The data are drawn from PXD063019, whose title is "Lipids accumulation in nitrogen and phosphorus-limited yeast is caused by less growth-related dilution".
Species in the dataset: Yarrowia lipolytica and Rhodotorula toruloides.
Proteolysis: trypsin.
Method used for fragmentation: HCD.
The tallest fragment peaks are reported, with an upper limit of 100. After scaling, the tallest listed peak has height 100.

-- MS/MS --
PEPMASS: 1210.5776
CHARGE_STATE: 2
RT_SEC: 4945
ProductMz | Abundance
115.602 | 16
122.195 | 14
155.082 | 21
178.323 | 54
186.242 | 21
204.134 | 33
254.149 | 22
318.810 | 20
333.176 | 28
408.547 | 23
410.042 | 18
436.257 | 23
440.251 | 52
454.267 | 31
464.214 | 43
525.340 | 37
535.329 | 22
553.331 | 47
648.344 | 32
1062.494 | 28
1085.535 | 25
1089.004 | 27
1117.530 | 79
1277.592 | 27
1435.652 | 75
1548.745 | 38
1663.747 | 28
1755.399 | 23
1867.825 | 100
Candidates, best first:
  VSGPVIGM(ox)DLGTTNSC(nem)VALMEGK: firm
Elemental formula: C101H170N26O36S3
Calculated mass: 2419.1433 Da
Precursor error: -1.1 ppm
Matched intensity: 76%
Backbone bonds with an ion: 13 of 22
Observed mass: 2419.141 Da
Fragment matches: 1867.825 = y17, 1117.530 = y21++, 1435.652 = y13, 440.251 = b5, 553.331 = b6, 464.214 = y4, 1548.745 = y14, 525.340 = a6, 204.134 = y2, 648.344 = y6, 1663.747 = y15, 1062.494 = y9, 333.176 = y3, 1089.004 = y20++, 1277.592 = y11, 1085.535 = y21-CH4SO++, 535.329 = b6-H2O, 254.149 = int(GPV), 155.082 = int(GP)